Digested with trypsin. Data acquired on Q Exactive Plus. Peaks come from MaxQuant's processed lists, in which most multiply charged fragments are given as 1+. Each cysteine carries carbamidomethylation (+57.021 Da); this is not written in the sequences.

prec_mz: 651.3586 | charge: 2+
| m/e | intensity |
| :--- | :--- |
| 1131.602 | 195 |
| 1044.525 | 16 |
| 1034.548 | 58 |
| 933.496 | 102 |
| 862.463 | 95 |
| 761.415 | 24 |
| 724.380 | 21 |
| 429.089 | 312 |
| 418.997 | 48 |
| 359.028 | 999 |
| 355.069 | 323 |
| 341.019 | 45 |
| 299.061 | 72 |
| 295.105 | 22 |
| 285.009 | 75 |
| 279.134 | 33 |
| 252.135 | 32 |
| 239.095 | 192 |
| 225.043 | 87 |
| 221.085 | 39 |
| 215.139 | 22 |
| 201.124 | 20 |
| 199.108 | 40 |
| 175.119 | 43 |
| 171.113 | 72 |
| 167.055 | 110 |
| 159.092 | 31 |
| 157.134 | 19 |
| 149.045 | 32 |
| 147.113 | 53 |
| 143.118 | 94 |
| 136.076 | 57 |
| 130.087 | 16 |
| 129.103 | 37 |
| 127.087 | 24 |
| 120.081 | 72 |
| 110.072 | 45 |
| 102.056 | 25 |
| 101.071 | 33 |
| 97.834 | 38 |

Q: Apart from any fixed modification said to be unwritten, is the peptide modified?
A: Modifications to report: none.

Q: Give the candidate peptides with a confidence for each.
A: VAPTATLTDWVK (confidence 99%)

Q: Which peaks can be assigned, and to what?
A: 1131.602 y10, 933.496 y8, 862.463 y7, 143.118 a2, 171.113 b2, 1034.548 y9, 147.113 y1, 129.103 y1-H2O, 159.092 Imm-W, 761.415 y6, 130.087 y1-NH3

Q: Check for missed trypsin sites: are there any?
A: None were missed.

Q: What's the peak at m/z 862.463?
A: m/z: 862.463 | Ion: y7 | Description: the last 7 residues (TLTDWVK), charge 1+

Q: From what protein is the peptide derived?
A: Recombination-associated protein RdgC (rdgC, Q9HYX7), residues 170 to 181.